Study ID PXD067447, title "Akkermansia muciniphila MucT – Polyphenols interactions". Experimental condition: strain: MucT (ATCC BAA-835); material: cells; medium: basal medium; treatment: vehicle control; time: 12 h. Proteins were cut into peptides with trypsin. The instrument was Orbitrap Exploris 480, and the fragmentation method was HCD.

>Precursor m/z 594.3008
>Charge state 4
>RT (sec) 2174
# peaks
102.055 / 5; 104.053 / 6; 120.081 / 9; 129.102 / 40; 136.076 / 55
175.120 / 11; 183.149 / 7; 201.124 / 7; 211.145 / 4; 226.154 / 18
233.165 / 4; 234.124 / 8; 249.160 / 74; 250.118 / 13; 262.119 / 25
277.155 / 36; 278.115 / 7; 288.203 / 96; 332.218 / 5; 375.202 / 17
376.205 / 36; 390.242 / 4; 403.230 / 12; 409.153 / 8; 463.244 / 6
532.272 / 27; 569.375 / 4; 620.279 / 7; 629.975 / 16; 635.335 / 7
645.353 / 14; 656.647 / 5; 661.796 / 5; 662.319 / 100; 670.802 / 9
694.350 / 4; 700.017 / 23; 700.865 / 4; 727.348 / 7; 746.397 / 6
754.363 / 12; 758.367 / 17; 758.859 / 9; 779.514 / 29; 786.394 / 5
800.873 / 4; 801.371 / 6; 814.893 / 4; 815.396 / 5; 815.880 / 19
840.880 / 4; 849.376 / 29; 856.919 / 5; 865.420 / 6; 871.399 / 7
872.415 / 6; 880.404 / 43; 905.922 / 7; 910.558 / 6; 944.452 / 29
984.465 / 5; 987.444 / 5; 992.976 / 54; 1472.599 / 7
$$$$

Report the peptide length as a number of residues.
19 residues.

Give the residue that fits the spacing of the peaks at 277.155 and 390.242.
The spacing comes out at 113.087. That corresponds to leucine or isoleucine (L/I), residue mass 113.084.

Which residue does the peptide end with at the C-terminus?
Arginine, R.

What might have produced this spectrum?
IYLPKEDMDRFGYTLEDLR (0.99)

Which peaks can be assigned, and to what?
102.055 imm(E); 104.053 imm(M); 120.081 imm(F); 136.076 imm(Y); 175.120 y(1)+; 183.149 internal LP-CO; 211.145 internal LP; 226.154 internal PK; 249.160 a(2)+; 277.155 b(2)+; 288.203 y(2)+; 390.242 b(3)+; 403.230 y(3)+; 532.272 y(4)+; 629.975 y(15)+++; 635.335 y(10)++; 645.353 y(5)+; 662.319 y(16)+++; 700.017 y(17)+++; 746.397 y(6)+; 754.363 y(18)+++; 758.367 y(12)++; 814.893 b(13)++; 815.396 b(13)++ M+1; 815.880 y(13)++; 865.420 b(14)++; 871.399 y(14)-H2O++; 880.404 y(14)++; 944.452 y(15)++; 984.465 y(16)-NH3++; 992.976 y(16)++

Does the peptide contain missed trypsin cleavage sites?
The missed-cleavage count is 2, with no cut after K5 and R10.

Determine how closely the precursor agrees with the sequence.
Error in ppm: +2.8 (calculated m/z 594.2991).

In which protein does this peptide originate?
Squalene/phytoene synthase (Amuc_1464, B2UL13), residues 171 to 189.

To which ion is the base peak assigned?
It is y(16)+++ at m/z 662.319: the last 16 residues (PKEDMDRFGYTLEDLR), charge 3+.